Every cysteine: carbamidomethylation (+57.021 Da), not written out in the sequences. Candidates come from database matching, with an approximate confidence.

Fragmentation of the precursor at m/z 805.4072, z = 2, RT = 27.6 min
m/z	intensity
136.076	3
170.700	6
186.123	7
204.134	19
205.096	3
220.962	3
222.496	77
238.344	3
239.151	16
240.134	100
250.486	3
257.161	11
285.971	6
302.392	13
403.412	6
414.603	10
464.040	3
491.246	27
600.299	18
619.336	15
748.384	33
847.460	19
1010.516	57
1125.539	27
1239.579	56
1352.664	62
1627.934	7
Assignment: KQIN[Deamidated]DYVEKGTQ[Deamidated]GK
Confidence in the match: 50%
Runners-up: KQ[Deamidated]INDYVEKGTQ[Deamidated]GK, probability 25%; KQINDYVEKGTQ[Deamidated]GK via the M+1 peak, probability 5%; anything else, probability 20%
Identified fragments for the first candidate:
  240.134 b(2)-NH3
  1010.516 y(9)
  748.384 y(7)
  1125.539 y(10)
  491.246 y(5)
  204.134 y(2)
  847.460 y(8)
  600.299 b(5)
  239.151 b(2)-H2O
  619.336 y(6)
  257.161 b(2)
  186.123 y(2)-H2O
  136.076 imm(Y)

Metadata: The sample is from Homo sapiens. The study tests a unified protocol that extracts DNA and proteins together from archaeological dental calculus, against standard DNA-only and protein-only (FASP) protocols. Calculus from several individuals of differing age and preservation was extracted with both protein protocols at two starting weights (2 mg and 10 mg) and analysed by LC-MS/MS. Sample conditions: material: archaeological dental calculus. Protease used: trypsin. Spectra from Q Exactive.